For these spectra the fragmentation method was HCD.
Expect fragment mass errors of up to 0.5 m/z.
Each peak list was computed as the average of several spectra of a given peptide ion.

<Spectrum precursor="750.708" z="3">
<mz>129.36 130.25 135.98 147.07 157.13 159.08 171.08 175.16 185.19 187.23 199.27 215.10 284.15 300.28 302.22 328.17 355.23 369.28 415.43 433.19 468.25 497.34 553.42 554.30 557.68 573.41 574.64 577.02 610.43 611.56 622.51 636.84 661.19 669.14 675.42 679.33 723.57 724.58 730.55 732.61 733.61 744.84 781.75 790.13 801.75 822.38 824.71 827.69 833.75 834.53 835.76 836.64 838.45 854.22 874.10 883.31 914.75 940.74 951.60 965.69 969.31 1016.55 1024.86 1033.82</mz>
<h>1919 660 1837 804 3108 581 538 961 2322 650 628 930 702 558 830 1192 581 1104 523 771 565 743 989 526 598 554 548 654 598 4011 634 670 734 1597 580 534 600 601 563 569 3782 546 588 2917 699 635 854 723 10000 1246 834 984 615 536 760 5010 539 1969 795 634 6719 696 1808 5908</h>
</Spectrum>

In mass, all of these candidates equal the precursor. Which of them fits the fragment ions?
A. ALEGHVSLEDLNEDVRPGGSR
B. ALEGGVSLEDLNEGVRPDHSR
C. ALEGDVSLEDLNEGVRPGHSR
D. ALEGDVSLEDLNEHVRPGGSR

It's C: ALEGDVSLEDLNEGVRPGHSR.

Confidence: almost certain, 99%
Peak annotations:
a2 or y1-H2O 157.13
y1 175.16
b2 185.19
b5-H2O 468.25
y5 553.42
y11 2+ 611.56
y12 2+ 669.14
y13 2+ 733.61
y14 2+ 790.13
y15-H2O 2+ 824.71
y15 2+ 833.75
y16 2+ 883.31
y17 2+ 940.74
y18 2+ 969.31
y19-H2O 2+ or y19-NH3 2+ 1024.86
y19 2+ 1033.82